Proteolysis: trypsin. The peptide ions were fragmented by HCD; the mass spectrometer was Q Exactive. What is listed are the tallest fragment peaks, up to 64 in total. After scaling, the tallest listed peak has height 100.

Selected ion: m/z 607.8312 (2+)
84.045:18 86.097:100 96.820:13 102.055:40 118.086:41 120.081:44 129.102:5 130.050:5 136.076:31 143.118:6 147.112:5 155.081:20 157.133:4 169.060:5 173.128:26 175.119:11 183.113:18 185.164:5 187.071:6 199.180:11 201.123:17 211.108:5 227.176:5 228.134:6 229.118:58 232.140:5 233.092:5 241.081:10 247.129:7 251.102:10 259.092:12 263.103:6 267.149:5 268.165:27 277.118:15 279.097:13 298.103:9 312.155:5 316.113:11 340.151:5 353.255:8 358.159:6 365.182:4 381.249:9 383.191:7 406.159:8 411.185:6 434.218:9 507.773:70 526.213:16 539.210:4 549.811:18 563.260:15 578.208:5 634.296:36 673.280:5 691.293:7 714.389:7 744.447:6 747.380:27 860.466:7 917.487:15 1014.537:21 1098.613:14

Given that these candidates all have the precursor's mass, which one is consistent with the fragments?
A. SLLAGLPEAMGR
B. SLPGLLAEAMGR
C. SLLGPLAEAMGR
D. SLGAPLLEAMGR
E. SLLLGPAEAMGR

B, which is SLPGLLAEAMGR. Matched b and y ions by option: 7 for A, 11 for B, 9 for C, 7 for D and 8 for E.

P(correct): 99%
Interpreted peaks:
mz,ion
86.097,imm(L/I)
507.773,y10++
102.055,imm(E)
634.296,y6
747.380,y7
268.165,int LPG
173.128,a2
1014.537,y10
84.045,imm(E-H2O)
183.113,b2-H2O
201.123,b2
563.260,y5
917.487,y9
175.119,y1
381.249,int LPGL
434.218,y4
860.466,y8
232.140,y2